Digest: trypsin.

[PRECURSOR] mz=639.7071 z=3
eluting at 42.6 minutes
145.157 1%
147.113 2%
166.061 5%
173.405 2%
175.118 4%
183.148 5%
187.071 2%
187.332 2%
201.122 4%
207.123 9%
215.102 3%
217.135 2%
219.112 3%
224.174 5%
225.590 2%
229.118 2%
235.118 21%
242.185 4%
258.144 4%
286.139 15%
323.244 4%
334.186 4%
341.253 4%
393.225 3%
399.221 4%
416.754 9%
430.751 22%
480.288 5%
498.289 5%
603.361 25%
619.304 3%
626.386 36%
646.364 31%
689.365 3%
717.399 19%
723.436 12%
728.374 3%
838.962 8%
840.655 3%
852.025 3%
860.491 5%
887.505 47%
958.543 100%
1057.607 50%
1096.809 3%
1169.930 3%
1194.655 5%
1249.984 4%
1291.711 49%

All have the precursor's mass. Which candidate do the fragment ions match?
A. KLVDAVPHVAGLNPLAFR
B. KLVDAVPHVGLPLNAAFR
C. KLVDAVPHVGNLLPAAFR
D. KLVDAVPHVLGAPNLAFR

A fits best.

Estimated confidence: almost certain
Identified fragments: y1 = 175.118; DA internal = 187.071; PH-CO internal = 207.123; VD internal = 215.102; AF internal = 219.112; b2-H2O = 224.174; PH internal = 235.118; b2 = 242.185; VDA internal = 286.139; b3-H2O = 323.244; VPH internal = 334.186; b3 = 341.253; y3 = 393.225; LVDA internal = 399.221; b8++ = 430.751; b9++ = 480.288; y5 = 603.361; b6 = 626.386; y12++ = 646.364; y6 = 717.399; b7 = 723.436; b8 = 860.491; y8 = 887.505; y9 = 958.543; y10 = 1057.607; y11 = 1194.655; y12 = 1291.711